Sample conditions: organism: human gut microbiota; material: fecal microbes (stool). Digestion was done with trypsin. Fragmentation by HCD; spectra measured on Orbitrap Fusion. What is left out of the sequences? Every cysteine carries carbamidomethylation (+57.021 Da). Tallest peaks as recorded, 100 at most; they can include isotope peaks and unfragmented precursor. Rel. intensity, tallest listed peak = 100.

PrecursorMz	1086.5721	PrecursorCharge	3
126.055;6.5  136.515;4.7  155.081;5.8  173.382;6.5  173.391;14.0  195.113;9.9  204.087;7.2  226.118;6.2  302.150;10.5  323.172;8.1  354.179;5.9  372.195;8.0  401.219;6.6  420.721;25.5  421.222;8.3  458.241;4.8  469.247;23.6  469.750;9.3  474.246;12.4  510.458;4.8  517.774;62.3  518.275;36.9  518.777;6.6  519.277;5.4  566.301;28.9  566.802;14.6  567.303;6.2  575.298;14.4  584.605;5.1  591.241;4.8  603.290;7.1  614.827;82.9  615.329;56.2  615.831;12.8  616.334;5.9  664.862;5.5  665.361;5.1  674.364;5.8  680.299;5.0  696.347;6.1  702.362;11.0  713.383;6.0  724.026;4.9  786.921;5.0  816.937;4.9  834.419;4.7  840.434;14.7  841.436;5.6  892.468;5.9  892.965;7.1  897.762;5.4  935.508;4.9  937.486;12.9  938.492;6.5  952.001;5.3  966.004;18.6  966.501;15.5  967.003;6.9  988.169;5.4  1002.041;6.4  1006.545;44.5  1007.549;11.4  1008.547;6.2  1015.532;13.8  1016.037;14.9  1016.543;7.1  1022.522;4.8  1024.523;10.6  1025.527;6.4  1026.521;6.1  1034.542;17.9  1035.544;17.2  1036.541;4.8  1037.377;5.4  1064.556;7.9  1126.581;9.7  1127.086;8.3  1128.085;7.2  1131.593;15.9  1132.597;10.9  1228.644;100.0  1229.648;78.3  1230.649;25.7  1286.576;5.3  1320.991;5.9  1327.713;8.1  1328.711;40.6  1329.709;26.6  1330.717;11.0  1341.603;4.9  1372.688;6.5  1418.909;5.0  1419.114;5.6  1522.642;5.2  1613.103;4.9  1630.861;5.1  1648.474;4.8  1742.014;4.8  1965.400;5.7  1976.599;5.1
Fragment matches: [(372.195, "y7^2+"), (840.434, "y8"), (420.721, "y8^2+"), (937.486, "y9"), (469.247, "y9^2+"), (1034.542, "y10"), (517.774, "y10^2+"), (1131.593, "y11"), (566.301, "y11^2+"), (1228.644, "y12"), (614.827, "y12^2+"), (1327.713, "y13"), (1126.581, "y22^2+"), (474.246, "b4"), (935.508, "b9"), (1006.545, "b10"), (1328.711, "b13"), (664.862, "b13^2+"), (713.383, "b14^2+"), (786.921, "b15^2+"), (892.468, "b18^2+"), (966.004, "b19^2+"), (1015.532, "b20^2+"), (155.081, "int GP"), (195.113, "int PP"), (226.118, "int PQ"), (302.150, "int PFG"), (323.172, "int PPQ"), (401.219, "int PGFV"), (603.290, "int PFGPGF"), (421.222, "y8^2+ M+1"), (469.750, "y9^2+ M+1"), (518.275, "y10^2+ M+1"), (518.777, "y10^2+ M+2"), (519.277, "y10^2+ M+3"), (566.802, "y11^2+ M+1"), (567.303, "y11^2+ M+2"), (615.329, "y12^2+ M+1"), (615.831, "y12^2+ M+2"), (616.334, "y12^2+ M+3"), (665.361, "b13^2+ M+1"), (841.436, "y8 M+1"), (892.965, "b18^2+ M+1"), (938.492, "y9 M+1"), (966.501, "b19^2+ M+1"), (967.003, "b19^2+ M+2"), (1007.549, "b10 M+1"), (1008.547, "b10 M+2"), (1016.037, "b20^2+ M+1"), (1016.543, "b20^2+ M+2"), (1035.544, "y10 M+1"), (1036.541, "y10 M+2"), (1127.086, "y22^2+ M+1"), (1132.597, "y11 M+1"), (1229.648, "y12 M+1"), (1230.649, "y12 M+2"), (1329.709, "b13 M+1"), (1330.717, "b13 M+2")]
Best hit: RGPYPPGPLAPPQPFGPGFVPPPPPPPYGPGR 99%
Molecular formula: C159H225N39O36 | Calculated mass: 3256.6974 Da | Matched intensity: 80% | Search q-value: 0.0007 | Observed mass: 3256.694 Da | Termini: one end was not made by the enzyme | Residues the ladder does not order: R1-Y4, P5-L9, P11-Q13, G16-G18, P26-R32